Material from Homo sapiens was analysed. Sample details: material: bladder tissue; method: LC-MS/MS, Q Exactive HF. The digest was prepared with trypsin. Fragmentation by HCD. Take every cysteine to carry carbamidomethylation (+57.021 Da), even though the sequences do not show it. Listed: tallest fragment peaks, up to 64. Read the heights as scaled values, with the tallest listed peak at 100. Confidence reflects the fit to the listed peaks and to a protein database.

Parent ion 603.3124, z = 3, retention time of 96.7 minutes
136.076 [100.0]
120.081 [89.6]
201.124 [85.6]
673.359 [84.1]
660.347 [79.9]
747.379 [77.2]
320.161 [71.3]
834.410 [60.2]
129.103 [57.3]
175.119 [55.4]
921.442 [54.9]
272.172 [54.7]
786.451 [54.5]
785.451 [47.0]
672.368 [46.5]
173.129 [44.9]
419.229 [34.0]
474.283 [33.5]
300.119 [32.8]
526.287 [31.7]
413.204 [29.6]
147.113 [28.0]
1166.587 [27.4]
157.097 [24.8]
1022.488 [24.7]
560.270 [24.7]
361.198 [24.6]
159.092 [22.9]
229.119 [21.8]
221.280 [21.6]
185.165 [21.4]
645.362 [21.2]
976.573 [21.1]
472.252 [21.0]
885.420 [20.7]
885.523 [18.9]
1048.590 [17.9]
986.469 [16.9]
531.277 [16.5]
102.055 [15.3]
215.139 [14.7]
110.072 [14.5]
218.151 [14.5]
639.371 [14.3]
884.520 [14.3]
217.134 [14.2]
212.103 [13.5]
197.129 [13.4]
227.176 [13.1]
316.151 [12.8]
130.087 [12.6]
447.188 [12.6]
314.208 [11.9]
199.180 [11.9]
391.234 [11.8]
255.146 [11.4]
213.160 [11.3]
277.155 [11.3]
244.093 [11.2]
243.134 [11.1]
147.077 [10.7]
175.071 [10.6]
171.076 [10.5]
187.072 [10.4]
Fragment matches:
175.119 y1
361.198 y2
474.283 y3
660.347 y5
747.379 y6
834.410 y7
921.442 y8
1022.488 y9
447.188 b4
560.270 b5
673.359 b6
672.368 y12-H2O++
217.134 a2
645.362 a6
300.119 internal-PSD
316.151 internal-SDL
413.204 internal-PSDL
526.287 internal-PSDLL
639.371 internal-PSDLLL
102.055 imm E
120.081 imm F
159.092 imm W
Sequence: FPSDLLLTSSSGELWR
Probability: 0.99
Modifications: none; Calculated monoisotopic mass: 1806.9152 Da; Explained intensity: 45%; Source protein: Cytosolic arginine sensor for mTORC1 subunit 1 (CASTOR1, Q8WTX7); Precursor neutral mass: 1806.915 Da; Residues the ladder does not order: F1-D4, G12-E13